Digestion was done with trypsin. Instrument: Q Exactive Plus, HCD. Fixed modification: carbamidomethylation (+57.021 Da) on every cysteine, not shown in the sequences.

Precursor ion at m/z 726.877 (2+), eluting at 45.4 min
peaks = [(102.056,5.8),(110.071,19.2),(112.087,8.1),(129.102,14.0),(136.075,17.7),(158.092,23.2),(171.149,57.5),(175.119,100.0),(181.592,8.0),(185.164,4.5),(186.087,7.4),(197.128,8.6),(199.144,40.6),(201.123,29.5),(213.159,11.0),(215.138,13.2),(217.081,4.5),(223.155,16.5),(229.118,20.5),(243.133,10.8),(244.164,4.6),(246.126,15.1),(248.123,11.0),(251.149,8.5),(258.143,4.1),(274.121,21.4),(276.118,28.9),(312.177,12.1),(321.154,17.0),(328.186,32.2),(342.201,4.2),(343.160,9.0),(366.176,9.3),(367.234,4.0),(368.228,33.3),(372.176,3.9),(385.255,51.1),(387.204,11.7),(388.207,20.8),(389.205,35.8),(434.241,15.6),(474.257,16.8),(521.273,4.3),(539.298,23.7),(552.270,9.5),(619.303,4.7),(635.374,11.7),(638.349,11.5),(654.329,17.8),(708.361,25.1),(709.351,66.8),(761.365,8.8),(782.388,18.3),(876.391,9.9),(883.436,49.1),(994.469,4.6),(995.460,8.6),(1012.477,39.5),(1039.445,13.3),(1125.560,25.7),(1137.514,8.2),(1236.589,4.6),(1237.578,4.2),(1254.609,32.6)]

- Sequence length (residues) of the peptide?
  Its length is 12 residues.

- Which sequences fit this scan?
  {"VVELETQDNIHR": "firm, 99%"}

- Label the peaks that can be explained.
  {"y1": 175.12, "y2": 312.18, "y4": 539.30, "y5": 654.33, "y6": 782.39, "y7": 883.44, "y8": 1012.48, "y9": 1125.56, "y10": 1254.61, "b2": 199.14, "b3": 328.19, "y1-NH3": 158.09, "y8-H2O": 994.47, "y8-NH3": 995.46, "y10-H2O": 1236.59, "y10-NH3": 1237.58, "a2": 171.15, "internal VE-CO": 201.12, "internal EL-CO": 215.14, "internal IH-CO": 223.16, "internal VE": 229.12, "internal EL": 243.13, "internal IH": 251.15, "internal VEL": 342.20, "internal DNI": 343.16, "internal ELE": 372.18, "immonium E": 102.06, "immonium H": 110.07, "immonium R-NH3": 112.09}

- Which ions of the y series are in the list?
  y1, y2, y4, y5, y6, y7, y8, y9 and y10.